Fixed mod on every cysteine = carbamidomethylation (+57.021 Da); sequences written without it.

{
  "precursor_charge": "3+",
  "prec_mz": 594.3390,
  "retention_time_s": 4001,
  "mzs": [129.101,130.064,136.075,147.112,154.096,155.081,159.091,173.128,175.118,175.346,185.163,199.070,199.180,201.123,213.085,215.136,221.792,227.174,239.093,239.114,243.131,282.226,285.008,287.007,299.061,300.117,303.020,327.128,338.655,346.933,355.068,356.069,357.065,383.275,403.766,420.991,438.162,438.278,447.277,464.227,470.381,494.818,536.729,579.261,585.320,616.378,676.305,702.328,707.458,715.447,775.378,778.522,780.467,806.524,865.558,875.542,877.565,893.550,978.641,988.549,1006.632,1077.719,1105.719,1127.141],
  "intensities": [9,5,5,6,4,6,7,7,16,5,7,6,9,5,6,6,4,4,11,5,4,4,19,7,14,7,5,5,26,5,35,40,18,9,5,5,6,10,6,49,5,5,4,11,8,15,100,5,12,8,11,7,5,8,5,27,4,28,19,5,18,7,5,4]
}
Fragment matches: 676.305 (y6); 464.227 (y4); 893.550 (b9); 875.542 (b9-H2O); 338.655 (y6++); 978.641 (a10); 1006.632 (b10); 175.118 (y1); 707.458 (b7); 579.261 (y5); 775.378 (y7); 438.278 (b9-H2O++); 383.275 (b3); 199.180 (a2); 806.524 (b8); 778.522 (a8); 173.128 (internal SL-CO); 300.117 (internal PDS); 213.085 (internal PD); 447.277 (b9++); 155.081 (internal PG); 865.558 (a9); 403.766 (b8++); 494.818 (b10-H2O++); 201.123 (internal SL); 1105.719 (b11); 227.174 (b2)
Peptide call: LIRPGLGVSLVPDSMAR (confidence 99%)
Calculated monoisotopic mass: 1780.0029 Da | Precursor error: -4.3 ppm | Bond coverage: 10 of 16 | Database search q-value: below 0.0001 | From protein: Peptidase S1C, HtrA family (NITMOv2_0799, A0A0K2G8P6) | Measured neutral mass: 1779.995 Da | Order not shown by the fragments: P4-G7, S14-A16

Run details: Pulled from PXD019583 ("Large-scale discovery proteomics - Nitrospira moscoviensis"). The specimen is from Nitrospira moscoviensis. Conditions of this sample: run type: fraction series; strain: M-1; genome: NZ_CP011801.1; material: cells; medium: NOB mineral salts medium with nitrite; setting: membrane bioreactor, steady state; extract: soluble protein fraction, high pH reversed-phase fractionated; fraction: high pH fraction 8. The protein sample was treated with trypsin for digestion. Acquisition instrument: Q Exactive.